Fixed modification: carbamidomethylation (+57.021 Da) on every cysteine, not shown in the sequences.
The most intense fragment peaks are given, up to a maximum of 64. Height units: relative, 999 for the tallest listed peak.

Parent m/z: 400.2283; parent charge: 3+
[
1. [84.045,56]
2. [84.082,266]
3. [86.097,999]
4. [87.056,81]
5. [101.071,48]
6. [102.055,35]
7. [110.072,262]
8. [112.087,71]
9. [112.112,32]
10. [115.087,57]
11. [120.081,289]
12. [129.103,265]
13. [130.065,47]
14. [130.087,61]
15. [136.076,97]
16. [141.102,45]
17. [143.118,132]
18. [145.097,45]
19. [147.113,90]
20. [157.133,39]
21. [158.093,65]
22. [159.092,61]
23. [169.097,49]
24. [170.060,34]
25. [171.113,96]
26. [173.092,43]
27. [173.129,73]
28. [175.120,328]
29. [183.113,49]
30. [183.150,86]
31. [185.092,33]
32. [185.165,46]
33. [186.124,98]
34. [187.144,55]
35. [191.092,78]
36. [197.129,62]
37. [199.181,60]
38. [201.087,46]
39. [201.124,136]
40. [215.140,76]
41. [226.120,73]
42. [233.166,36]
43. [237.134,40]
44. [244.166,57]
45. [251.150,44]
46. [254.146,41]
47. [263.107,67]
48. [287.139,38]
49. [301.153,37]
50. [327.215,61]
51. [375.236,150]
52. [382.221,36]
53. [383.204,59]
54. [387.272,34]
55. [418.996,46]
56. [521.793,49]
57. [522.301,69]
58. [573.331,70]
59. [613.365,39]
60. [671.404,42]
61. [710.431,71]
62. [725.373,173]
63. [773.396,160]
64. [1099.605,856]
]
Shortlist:
  VGLRPWDLSR [very strong, 98%]
Modifications: none
Chemical formula: C54H87N17O14
Monoisotopic mass: 1197.6618 Da
Explained intensity: 51%
Backbone bonds with an ion: 5 of 9
Protein: Calcineurin-like phosphoesterase (SRIMR7_11585, A0ABY3YYJ3)
Protein positions: 110-119
Species: Streptomyces rimosus
Peak annotations:
* 86.097 = imm(L/I)
* 112.087 = imm(R-NH3)
* 129.103 = a2+
* 143.118 = int. GL-CO
* 158.093 = y1-NH3+
* 159.092 = imm(W)
* 171.113 = int. GL
* 173.129 = int. LS-CO
* 175.120 = y1+
* 183.113 = int. LS-H2O
* 201.124 = int. LS
* 327.215 = int. GLR
* 375.236 = y3+
* 521.793 = y8++
* 773.396 = y6+
* 1099.605 = y9+

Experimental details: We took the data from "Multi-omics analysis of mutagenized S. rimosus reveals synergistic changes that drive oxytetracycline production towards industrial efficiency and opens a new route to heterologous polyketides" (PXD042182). The sample originates from Streptomyces rimosus subsp. rimosus. Glass-bead lysis in ammonium bicarbonate, trifluoroethanol, DTT/iodoacetamide, trypsin digestion, SepPak cleanup; nanoLC C18 67 min gradient on Q Exactive Plus, data-dependent top 10 HCD; MaxQuant label-free quantification. Recorded for this sample: material: cells. The enzyme used for digestion was trypsin. Multiply charged fragments may be listed at their singly charged m/z, since the data were charge-deconvoluted.